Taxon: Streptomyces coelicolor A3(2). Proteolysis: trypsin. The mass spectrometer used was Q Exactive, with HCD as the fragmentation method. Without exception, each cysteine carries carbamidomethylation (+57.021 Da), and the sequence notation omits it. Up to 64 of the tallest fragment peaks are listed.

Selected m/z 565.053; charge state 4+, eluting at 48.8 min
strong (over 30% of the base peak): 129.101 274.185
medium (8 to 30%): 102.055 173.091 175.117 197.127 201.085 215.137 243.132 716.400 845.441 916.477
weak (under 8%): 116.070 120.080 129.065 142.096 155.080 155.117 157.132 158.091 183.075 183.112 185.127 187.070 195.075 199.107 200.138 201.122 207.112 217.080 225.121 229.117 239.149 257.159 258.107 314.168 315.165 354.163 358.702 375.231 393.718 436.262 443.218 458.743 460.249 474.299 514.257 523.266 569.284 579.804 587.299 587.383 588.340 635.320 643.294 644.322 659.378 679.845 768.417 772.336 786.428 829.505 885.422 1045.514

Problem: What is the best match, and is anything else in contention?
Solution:
1. AKKLETDLAELEAEGAKADVR	near certain, 98%

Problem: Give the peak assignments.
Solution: 102.055 = Imm-E, 129.065 = int. GA, 157.132 = int. LA-28, 158.091 = y1-17, 173.091 = int. AE-28, 175.117 = y1, 183.075 = int. AE-18, 183.112 = b2-17, 185.127 = int. LA, 187.070 = int. EG, 200.138 = b2, 201.085 = int. AE, 201.122 = int. DL-28, 215.137 = int. LE-28, 217.080 = int. TD, 225.121 = int. LE-18, 229.117 = int. DL, 243.132 = int. LE, 257.159 = y2-17, 258.107 = int. AEG, 274.185 = y2, 314.168 = int. LAE, 315.165 = int. KAD, 358.702 = y7(2+), 393.718 = b7(2+), 443.218 = y4-17, 458.743 = y9(2+), 460.249 = y4, 514.257 = y10-18(2+), 523.266 = y10(2+), 579.804 = y11(2+), 588.340 = y5, 635.320 = y12-18(2+), 644.322 = y12(2+), 659.378 = y6, 679.845 = y13(2+), 716.400 = y7, 768.417 = b7-18, 786.428 = b7, 845.441 = y8, 916.477 = y9, 1045.514 = y10